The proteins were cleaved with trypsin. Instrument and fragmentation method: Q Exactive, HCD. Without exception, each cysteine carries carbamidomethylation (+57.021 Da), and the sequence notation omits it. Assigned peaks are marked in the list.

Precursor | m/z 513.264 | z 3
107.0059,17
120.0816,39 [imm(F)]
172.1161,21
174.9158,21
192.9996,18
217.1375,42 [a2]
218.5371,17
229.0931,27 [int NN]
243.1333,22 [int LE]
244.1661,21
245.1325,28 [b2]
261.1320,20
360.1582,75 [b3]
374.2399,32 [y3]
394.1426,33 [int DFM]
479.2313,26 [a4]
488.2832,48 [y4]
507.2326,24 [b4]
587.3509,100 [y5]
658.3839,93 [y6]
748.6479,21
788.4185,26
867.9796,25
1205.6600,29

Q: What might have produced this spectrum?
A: MLDFMLEAVNNIK
Probability: 99%

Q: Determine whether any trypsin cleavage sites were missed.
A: None present.

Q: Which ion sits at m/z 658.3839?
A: For m/z 658.3839, the assignment is y6: the last 6 residues (AVNNIK), charge 1+.

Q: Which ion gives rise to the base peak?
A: The peak at m/z 587.3509 is assigned to y5, which represents the last 5 residues (VNNIK), charge 1+.